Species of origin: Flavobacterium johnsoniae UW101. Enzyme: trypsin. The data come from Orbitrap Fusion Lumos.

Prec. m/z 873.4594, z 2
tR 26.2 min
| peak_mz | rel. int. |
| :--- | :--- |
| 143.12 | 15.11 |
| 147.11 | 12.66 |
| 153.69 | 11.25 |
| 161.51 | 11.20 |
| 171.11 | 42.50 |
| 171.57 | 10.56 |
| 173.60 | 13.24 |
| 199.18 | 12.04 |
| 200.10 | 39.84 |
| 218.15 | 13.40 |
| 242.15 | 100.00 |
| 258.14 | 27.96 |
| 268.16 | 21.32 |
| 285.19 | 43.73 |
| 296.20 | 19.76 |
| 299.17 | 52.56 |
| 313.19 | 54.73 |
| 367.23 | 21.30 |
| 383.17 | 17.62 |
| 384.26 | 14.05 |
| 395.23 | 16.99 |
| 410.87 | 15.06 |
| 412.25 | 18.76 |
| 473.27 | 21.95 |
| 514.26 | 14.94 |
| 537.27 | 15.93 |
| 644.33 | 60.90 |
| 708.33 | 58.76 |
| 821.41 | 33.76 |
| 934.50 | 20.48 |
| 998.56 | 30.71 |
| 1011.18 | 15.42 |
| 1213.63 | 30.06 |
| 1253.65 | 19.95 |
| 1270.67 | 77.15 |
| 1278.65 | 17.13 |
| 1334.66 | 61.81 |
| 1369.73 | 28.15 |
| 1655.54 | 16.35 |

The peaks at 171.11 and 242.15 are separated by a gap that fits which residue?
Spacing 71.04 -> alanine (A), residue mass 71.04.

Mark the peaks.
147.11: y1 +K | 537.27: y4 +KM(ox)D | 708.33: y6 +GN | 821.41: y7 +I | 934.50: y8 +L | 1334.66: y14 | 171.11: b2 +IG | 242.15: b3 +A | 313.19: b4 +A | 412.25: b5 +V | 473.27: y4-64 | 644.33: y6-64 | 998.56: y10-64 | 1270.67: y14-64 | 1369.73: y15-64 | 143.12: a2 | 285.19: a4 | 384.26: a5 | 200.10: internal GAA | 299.17: internal GAAV

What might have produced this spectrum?
IGAAVGGGTGALIGNKM(ox)DK - 99%

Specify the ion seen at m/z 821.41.
m/z 821.41: y7, the last 7 residues (IGNKMDK), charge 1+.

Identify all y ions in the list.
y1, y4, y6, y7, y8 and y14.

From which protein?
OmpA/MotB domain protein (Fjoh_0258, A5FNC8), residues 65 to 83.

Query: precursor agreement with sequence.
The theoretical value, m/z 873.4644, yields a relative error of -5.7 ppm.